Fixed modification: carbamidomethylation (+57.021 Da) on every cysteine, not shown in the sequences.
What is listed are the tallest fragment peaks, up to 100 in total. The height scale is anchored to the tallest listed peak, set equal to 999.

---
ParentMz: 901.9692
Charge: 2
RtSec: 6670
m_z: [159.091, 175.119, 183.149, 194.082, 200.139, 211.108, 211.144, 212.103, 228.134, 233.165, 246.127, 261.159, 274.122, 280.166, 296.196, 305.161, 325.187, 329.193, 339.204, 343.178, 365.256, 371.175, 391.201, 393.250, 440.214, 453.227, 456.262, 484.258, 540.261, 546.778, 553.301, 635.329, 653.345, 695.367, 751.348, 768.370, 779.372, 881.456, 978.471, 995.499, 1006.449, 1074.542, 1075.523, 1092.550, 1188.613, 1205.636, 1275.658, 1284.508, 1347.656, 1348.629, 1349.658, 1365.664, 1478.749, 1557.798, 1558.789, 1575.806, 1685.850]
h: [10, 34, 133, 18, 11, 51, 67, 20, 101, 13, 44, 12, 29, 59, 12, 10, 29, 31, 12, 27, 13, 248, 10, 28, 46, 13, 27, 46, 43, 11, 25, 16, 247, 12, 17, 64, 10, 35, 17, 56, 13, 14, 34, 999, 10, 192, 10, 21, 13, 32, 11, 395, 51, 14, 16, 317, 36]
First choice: VQPICLPNIDISMFR, secure, 99%
Modified residues: only the fixed ones
Elemental formula: C80H131N21O22S2
Monoisotopic mass: 1801.9219 Da
Precursor error: +1.1 ppm
Cleavages seen: 12 of 14
Observed mass: 1801.924 Da
Assigned peaks: 175.119 -> y1, 453.227 -> y3, 540.261 -> y4, 653.345 -> y5, 768.370 -> y6, 881.456 -> y7, 995.499 -> y8, 1092.550 -> y9, 546.778 -> y9++, 1205.636 -> y10, 1365.664 -> y11, 1478.749 -> y12, 1575.806 -> y13, 228.134 -> b2, 325.187 -> b3, 305.161 -> y2-NH3, 635.329 -> y5-H2O, 751.348 -> y6-NH3, 978.471 -> y8-NH3, 1074.542 -> y9-H2O, 1075.523 -> y9-NH3, 1188.613 -> y10-NH3, 1347.656 -> y11-H2O, 1348.629 -> y11-NH3, 1557.798 -> y13-H2O, 1558.789 -> y13-NH3, 1685.850 -> y14-H2O, 211.108 -> b2-NH3, 200.139 -> a2, 183.149 -> internal PI-CO, 211.144 -> internal PI, 212.103 -> internal PN, 246.127 -> internal IC-CO, 274.122 -> internal IC, 339.204 -> internal QPI, 371.175 -> internal PIC, 440.214 -> internal PNID, 484.258 -> internal PICL, 553.301 -> internal PNIDI

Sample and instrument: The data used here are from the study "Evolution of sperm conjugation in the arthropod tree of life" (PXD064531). Sample details: organism: Cuerna striata; material: spermatostyles (pooled from several males); extract: SDS-PAGE gel slice, in-gel tryptic digest; fraction: gel slice 4. Proteins were proteolysed with trypsin. The measurements were made on Orbitrap Fusion Lumos.